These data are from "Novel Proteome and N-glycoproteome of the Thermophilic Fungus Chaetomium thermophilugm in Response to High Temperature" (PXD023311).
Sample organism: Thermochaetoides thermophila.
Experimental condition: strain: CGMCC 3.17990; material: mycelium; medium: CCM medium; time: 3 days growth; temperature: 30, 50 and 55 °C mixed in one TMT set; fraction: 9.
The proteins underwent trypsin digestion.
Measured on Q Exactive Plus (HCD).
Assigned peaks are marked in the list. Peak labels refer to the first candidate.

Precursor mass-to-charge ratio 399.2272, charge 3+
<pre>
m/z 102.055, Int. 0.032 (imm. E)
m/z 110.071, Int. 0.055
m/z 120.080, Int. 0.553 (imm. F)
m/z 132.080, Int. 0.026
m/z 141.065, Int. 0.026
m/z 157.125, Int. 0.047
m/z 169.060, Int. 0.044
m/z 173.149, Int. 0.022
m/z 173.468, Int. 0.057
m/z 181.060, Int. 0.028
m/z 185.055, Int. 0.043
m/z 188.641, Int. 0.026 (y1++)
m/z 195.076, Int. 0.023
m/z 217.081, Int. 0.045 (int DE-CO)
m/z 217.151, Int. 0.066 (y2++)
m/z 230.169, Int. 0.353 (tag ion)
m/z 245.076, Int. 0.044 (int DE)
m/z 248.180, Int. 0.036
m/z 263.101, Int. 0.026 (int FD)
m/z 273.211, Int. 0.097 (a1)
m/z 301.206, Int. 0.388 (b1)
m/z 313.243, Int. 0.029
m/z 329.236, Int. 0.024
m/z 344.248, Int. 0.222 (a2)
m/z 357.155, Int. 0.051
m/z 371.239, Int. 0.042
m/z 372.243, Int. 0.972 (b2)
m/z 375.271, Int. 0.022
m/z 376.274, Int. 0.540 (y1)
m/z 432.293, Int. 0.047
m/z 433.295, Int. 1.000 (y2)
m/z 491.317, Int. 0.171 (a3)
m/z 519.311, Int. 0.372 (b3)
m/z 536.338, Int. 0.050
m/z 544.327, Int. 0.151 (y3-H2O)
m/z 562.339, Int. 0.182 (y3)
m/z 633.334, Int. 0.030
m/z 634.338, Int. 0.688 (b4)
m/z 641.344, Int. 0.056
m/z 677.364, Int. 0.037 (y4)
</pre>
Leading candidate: [TMT6plex]-AAFDEGK[TMT6plex]
Estimated probability: 99%
Alternative assignments: none
Mass error: -4.4 ppm
Explained intensity: 89%
Backbone bonds with an ion: 6 of 6
Protein's organism: Chaetomium thermophilum
Precursor neutral mass: 1194.660 Da